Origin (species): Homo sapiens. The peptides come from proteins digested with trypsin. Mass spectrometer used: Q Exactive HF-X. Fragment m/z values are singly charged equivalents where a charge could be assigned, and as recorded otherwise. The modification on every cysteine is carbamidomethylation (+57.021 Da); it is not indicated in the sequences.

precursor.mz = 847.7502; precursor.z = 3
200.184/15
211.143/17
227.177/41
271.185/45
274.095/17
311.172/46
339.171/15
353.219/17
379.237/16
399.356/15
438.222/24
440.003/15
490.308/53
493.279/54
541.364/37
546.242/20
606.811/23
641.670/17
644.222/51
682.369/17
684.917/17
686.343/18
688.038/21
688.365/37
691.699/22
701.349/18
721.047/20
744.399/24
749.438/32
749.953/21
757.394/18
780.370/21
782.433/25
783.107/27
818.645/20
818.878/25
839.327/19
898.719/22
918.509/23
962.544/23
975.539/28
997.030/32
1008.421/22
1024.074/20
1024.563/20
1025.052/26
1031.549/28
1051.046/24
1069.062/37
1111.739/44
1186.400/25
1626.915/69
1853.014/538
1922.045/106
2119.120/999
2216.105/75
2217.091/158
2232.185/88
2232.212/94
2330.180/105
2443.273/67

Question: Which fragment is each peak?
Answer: y3 at 379.237, y4 at 541.364, y4^2 at 271.185, y8^2 at 490.308, y9 at 1111.739, y11^2 at 684.917, y12^2 at 749.438, y13 at 1626.915, y15 at 1853.014, b2 at 227.177, y15-17^2 at 918.509, y16-98 at 1922.045, y17-98^2 at 997.030, y19-98 at 2217.091, y20-98 at 2330.180, b4-98 at 353.219

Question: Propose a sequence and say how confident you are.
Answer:
1. ILGS[+79.9663]AS[+79.9663]PEEEQEK[+4.0251]PILDR[+6.0201]PTR[+6.0201]	secure, 99%

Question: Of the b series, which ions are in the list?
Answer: b2.

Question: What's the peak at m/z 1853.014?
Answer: m/z 1853.014 is labelled y15, which refers to the last 15 residues (PEEEQEKPILDRPTR), charge 1+.